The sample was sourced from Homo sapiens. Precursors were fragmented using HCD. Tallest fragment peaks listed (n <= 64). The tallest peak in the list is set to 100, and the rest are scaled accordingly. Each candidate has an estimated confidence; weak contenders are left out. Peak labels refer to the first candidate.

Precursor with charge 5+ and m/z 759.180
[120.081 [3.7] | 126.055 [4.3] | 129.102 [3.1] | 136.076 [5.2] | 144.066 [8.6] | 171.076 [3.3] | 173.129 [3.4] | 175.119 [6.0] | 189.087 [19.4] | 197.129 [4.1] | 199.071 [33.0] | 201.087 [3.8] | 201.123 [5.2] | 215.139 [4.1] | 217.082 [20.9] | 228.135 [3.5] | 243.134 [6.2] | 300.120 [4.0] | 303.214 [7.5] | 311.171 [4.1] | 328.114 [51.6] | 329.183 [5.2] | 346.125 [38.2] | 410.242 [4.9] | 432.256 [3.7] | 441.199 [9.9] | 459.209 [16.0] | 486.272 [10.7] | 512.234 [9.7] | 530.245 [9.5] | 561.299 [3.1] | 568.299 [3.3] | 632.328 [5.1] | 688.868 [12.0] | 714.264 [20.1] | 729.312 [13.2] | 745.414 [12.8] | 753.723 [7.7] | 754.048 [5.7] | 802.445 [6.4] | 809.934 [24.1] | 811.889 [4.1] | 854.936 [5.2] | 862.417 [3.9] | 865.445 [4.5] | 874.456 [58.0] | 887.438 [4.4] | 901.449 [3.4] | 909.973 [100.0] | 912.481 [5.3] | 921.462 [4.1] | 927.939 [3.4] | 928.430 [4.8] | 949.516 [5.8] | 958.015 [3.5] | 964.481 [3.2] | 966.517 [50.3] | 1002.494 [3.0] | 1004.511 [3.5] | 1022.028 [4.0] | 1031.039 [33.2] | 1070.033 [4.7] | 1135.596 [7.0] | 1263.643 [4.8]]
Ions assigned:
y14++	909.97
y13++	874.46
internal DTE-H2O	328.11
y15++	966.52
internal DTE	346.13
y16++	1031.04
internal SE-H2O	199.07
y12++	809.93
internal SE	217.08
internal SE-CO	189.09
internal DTEL	459.21
y11++	745.41
y10++	688.87
y2	303.21
y8	1135.60
y6	802.45
internal EL	243.13
y1	175.12
y7	949.52
imm(Y)	136.08
y9++	632.33
y9	1263.64
y13-H2O++	865.45
internal EL-CO	215.14
y16-H2O++	1022.03
internal AE	201.09
imm(F)	120.08
y3	432.26
y8++	568.30
y4	561.30
What it could be:
* LYKDAMQYASESKDTELAEELLQWFLQEEKR (90%)
Modified residues: none; Elemental formula: C169H259N41O56S; Intensity explained: 74%; Bond coverage: 15 of 30; Measured neutral mass: 3790.864 Da